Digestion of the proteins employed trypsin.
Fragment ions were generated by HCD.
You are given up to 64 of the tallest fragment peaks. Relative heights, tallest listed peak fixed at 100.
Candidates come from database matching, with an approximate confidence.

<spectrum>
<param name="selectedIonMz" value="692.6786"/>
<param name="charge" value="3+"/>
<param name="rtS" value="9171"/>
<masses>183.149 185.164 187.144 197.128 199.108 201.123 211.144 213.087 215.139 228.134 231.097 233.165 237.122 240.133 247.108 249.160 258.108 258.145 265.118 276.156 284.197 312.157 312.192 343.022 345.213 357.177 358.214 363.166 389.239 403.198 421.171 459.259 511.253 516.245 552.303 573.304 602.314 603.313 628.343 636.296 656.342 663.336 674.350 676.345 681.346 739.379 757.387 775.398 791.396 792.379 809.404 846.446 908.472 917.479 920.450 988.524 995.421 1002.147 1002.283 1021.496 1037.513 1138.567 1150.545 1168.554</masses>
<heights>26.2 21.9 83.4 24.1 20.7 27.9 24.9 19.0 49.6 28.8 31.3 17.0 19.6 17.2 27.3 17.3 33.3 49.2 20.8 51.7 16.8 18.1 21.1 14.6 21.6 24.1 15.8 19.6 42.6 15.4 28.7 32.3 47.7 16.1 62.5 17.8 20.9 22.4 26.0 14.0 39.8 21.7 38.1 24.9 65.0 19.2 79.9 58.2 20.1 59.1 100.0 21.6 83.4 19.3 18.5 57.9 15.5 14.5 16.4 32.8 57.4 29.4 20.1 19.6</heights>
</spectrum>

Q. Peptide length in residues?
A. Residue count: 18.

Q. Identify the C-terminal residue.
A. Lysine, written K.

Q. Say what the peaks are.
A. [(183.149, "int(PI-28)"), (199.108, "b2"), (211.144, "int(PI)"), (213.087, "int(TE-18)"), (228.134, "int(VQ)"), (231.097, "int(TE)"), (237.122, "int(TY-28)"), (247.108, "int(TY-18)"), (258.108, "int(QE)"), (258.145, "y2-18"), (265.118, "int(TY)"), (276.156, "y2"), (284.197, "a3"), (312.192, "b3"), (357.177, "int(EVQ)"), (358.214, "int(PIF)"), (363.166, "int(FSGA)"), (389.239, "y3"), (421.171, "int(QEY)"), (459.259, "b4"), (552.303, "y4"), (573.304, "int(PIFSGA)"), (603.313, "b6"), (656.342, "b7-18"), (663.336, "y5-18"), (674.350, "b7"), (681.346, "y5"), (757.387, "b8-18"), (775.398, "b8"), (791.396, "y6-18"), (792.379, "y6-17"), (809.404, "y6"), (908.472, "y7"), (920.450, "b9-18"), (1021.496, "b10-18"), (1037.513, "y8"), (1138.567, "y9"), (1150.545, "b11-18"), (1168.554, "b11")]

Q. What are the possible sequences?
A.
#1 TPIFSGATYTEVQEYLEK | 0.95
Probably co-isolated: AVLIAAGLGAFEPR (2+, m/z 692.90): y6 676.345, y8 846.446, y9 917.479, y10 988.524